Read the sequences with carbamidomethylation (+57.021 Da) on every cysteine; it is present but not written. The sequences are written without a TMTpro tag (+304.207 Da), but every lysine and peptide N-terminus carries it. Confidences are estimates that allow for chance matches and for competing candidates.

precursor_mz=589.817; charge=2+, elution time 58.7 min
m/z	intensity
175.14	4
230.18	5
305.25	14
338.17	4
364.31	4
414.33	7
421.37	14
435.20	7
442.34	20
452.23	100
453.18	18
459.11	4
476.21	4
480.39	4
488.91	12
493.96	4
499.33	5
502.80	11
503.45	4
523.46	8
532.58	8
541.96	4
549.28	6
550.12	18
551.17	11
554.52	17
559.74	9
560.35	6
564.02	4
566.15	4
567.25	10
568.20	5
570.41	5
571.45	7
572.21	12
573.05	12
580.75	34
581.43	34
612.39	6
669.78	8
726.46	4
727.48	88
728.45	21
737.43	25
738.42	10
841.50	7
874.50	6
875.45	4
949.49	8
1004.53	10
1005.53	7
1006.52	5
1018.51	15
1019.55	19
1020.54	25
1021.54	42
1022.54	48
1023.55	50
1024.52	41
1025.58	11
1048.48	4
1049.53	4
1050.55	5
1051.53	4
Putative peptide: HGLDNYR
Estimated probability: 0.99
Other candidates: none close
Mods: only the fixed ones; Formula: C45[13C]7H80N14[15N]2O15; Theoretical neutral mass: 1177.6165 Da; Cleavages seen: 6 of 6; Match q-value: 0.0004; Source protein: Lysozyme C (LYZ, P00698); Residues: 33-39; Species: Gallus gallus; Observed mass: 1177.619 Da; Stretches of unproven order: none
Labelled peaks: y3 at 452.23 | b4 at 727.48 | prec-H2O++ at 580.75 | y6 at 737.43 | b4 13C at 728.45 | b1 at 442.34 | y3 13C at 453.18 | b5++ at 421.37 | b6++ at 502.80 | y4 at 567.25 | b6 at 1004.53 | y6 13C at 738.42 | a1 at 414.33 | b6 13C at 1005.53 | y3-NH3 at 435.20 | b5 at 841.50 | y4-H2O at 549.28 | b3 at 612.39 | b2 at 499.33 | y2 at 338.17 | y1 at 175.14

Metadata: The sample originates from Homo sapiens. Proximity labeling screen to identify signaling partners of the G protein alpha subunit Galphaq in HEK293A cells using TurboID fused to wild-type or constitutively active (Q209L) Galphaq, with a plasma membrane-targeted TurboID-CaaX as a non-specific control, each in triplicate. Biotinylated proteins were captured by streptavidin and quantified by TMT10plex multiplexed LC-MS/MS. Sample conditions: strain: HEK293A; material: cells; extract: streptavidin pulldown of biotinylated proteins; multiplexed conditions: Galphaq(Q209L)-TurboID, Galphaq(wild type)-TurboID, TurboID-CaaX control. Protein cleavage by trypsin. Spectra were acquired by CID fragmentation; the instrument was Orbitrap Fusion. Fragment m/z values are accurate only to about 0.5.